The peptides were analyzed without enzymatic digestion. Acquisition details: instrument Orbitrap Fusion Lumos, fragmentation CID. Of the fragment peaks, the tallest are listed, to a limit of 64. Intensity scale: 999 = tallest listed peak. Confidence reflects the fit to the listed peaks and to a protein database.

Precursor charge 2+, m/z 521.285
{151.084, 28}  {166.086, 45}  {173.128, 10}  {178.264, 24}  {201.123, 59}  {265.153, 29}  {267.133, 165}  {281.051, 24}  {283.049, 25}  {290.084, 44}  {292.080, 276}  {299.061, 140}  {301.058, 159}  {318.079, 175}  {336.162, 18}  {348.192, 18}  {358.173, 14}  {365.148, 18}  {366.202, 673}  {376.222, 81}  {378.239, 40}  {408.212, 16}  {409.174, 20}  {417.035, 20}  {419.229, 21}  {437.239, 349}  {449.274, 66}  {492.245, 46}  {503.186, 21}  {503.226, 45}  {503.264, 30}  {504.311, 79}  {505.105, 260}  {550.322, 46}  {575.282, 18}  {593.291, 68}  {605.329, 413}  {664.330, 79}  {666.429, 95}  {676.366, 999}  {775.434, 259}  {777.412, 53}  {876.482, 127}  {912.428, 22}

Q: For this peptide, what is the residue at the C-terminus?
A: Phenylalanine (F)

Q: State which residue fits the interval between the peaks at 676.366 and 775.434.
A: The gap equals 99.068 and corresponds to valine (V), which has a residue mass of 99.068.

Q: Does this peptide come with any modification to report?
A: No modifications to list.

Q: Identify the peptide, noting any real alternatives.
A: TYQVLAVTF
Est. probability: 98%

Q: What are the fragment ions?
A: y(1) at 166.086 | y(2) at 267.133 | y(3) at 366.202 | y(4) at 437.239 | y(5) at 550.322 | b(4) at 492.245 | b(5) at 605.329 | b(6) at 676.366 | b(7) at 775.434 | b(8) at 876.482 | y(3)-18 at 348.192 | y(4)-18 at 419.229 | internal-VT-28 at 173.128 | internal-VT at 201.123

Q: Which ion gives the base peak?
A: For m/z 676.366, the assignment is b(6): the first 6 residues (TYQVLA), charge 1+.

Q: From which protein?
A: U5 small nuclear ribonucleoprotein 40 kDa protein (SNRNP40, Q96DI7), residues 193 to 201.

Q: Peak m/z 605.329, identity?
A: m/z: 605.329 | Ion: b(5) | Description: the first 5 residues (TYQVL), charge 1+

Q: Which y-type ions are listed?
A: y1, y2, y3, y4 and y5.